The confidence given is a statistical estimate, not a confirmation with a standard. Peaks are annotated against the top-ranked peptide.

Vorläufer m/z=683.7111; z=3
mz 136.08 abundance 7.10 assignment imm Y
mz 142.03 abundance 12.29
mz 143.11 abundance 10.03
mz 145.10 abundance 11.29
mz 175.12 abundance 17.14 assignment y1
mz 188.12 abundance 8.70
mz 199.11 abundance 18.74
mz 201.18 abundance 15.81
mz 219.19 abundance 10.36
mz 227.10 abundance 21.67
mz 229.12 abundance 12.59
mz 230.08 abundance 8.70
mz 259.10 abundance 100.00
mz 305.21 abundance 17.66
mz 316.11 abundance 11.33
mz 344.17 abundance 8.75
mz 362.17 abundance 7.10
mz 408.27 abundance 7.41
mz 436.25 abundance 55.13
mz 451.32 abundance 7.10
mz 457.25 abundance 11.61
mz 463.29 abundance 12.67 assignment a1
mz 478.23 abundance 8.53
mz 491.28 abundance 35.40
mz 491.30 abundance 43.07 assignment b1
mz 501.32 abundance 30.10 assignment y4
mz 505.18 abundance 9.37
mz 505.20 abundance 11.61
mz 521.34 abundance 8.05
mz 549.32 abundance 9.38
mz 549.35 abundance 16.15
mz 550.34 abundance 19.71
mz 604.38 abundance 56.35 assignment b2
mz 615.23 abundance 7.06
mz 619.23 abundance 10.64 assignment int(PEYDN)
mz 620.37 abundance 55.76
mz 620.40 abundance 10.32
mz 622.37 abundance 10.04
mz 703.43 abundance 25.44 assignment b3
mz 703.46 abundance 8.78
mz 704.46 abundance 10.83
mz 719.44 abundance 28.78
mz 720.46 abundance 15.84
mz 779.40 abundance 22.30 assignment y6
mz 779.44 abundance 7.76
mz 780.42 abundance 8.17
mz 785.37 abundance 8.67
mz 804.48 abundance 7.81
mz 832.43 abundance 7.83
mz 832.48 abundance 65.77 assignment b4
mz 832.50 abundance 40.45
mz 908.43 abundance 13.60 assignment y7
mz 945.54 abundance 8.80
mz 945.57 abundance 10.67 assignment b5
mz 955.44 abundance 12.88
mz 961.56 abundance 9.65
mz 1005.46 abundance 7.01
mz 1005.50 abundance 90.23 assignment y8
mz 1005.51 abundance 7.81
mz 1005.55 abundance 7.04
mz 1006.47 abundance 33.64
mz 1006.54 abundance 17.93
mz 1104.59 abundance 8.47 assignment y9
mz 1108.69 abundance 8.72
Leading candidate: [iTRAQ8plex]-WLVEIVPEYDNIVR (confidence 99%)
Formula: C89[13C]7H149N22[15N]O26 | Calculated monoisotopic mass: 2048.1249 Da | Bond coverage: 10 of 13 | Precursor neutral mass: 2048.111 Da

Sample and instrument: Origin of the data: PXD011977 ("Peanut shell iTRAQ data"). Sample organism: Arachis hypogaea. Recorded for this sample: run type: fraction series; material: shell; extract: high-pH reversed-phase peptide fraction; itraq channels: mixed treatment conditions. The enzyme used for digestion was trypsin. Note that the instrument was TripleTOF 5600.